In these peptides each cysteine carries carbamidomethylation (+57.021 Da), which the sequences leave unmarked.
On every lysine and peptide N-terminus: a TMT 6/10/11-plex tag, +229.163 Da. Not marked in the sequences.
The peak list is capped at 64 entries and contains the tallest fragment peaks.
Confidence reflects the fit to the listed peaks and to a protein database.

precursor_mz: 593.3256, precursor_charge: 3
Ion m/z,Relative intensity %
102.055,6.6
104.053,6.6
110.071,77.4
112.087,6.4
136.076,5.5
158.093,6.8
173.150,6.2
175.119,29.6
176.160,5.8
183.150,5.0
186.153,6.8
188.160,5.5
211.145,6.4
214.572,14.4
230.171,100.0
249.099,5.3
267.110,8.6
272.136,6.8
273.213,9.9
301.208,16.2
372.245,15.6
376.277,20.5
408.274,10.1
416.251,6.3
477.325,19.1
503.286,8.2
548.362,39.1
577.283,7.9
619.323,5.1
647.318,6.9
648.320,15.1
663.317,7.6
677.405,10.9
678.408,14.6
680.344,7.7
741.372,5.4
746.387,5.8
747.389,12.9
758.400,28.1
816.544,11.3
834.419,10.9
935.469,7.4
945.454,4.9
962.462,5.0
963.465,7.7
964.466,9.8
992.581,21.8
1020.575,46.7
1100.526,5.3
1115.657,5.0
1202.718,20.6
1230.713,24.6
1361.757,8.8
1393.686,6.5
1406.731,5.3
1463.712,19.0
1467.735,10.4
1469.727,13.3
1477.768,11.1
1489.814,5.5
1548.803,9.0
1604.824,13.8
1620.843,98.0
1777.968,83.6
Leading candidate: AAMCKPLMQNR
Confidence in the match: 0.99
Competing matches: none found
Mass error: -1.0 ppm
Matched intensity: 46%
Bonds covered: 9 of 10
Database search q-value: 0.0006
From protein: Zinc finger MYM-type protein 3 (ZMYM3, Q14202)
Neutral mass: 1776.955 Da
Order not fixed by the main ion series: P6-L7
Matched peaks: immonium M = 104.053, immonium R-NH3 = 112.087, y1-NH3 = 158.093, y1 = 175.119, whole tag = 230.171, y2-NH3 = 272.136, a1 = 273.213, b1 = 301.208, b2 = 372.245, b3 = 503.286, b4 = 663.317, y6-NH3 = 741.372, internal MCKP = 746.387, y6 = 758.400, a5 = 992.581, b5 = 1020.575, y7 = 1115.657, a7 = 1202.718, b7 = 1230.713, b8 = 1361.757, y9 = 1406.731, y10 = 1477.768, b9 = 1489.814, p = 1777.968

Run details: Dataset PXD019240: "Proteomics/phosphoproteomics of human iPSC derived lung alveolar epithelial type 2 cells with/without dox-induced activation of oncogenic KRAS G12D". The sample derives from Homo sapiens. Experimental condition: strain: iPSC line with NKX2-1 GFP and SFTPC tdTomato reporters; material: iPSC-derived alveolar epithelial type 2 cells; genotype: doxycycline-inducible KRAS G12D in AAVS1; extract: whole proteome; tmt mix: doxycycline vs vehicle. The proteins had been digested by trypsin. Spectrometer: Q Exactive HF-X. These are deconvoluted peaks, so an ion of higher charge, the precursor included, can appear at its 1+ m/z.